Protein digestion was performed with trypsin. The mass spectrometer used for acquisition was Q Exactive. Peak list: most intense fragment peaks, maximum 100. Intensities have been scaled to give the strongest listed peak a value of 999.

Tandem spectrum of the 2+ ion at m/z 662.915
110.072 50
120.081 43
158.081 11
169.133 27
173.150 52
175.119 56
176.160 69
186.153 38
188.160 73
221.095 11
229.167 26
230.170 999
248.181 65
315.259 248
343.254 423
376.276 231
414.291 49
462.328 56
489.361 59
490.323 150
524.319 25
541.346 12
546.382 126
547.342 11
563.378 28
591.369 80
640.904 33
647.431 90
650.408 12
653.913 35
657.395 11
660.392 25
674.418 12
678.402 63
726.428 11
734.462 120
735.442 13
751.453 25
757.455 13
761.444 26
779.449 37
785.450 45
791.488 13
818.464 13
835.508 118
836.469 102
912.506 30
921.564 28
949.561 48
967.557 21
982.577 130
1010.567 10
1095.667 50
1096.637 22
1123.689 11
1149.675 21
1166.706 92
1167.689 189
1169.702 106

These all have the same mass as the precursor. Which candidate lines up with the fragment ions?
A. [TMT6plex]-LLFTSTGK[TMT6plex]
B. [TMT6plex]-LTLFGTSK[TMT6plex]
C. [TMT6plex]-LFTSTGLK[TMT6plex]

[TMT6plex]-LFTSTGLK[TMT6plex], option C. A count of matched b and y ions gives 5 for A, 4 for B and 14 for C.

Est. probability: 99%
Assignments:
- imm F, 120.08
- tag ion, 230.17
- a1, 315.26
- b1, 343.25
- y1, 376.28
- a2, 462.33
- y2, 489.36
- b2, 490.32
- y3, 546.38
- a3, 563.38
- b3, 591.37
- y4, 647.43
- a4, 650.41
- p-H2O^2+, 653.91
- b4-H2O, 660.39
- b4, 678.40
- y5, 734.46
- a5, 751.45
- b5-H2O, 761.44
- b5, 779.45
- b6-H2O, 818.46
- y6, 835.51
- b6, 836.47
- a7, 921.56
- b7, 949.56
- y7, 982.58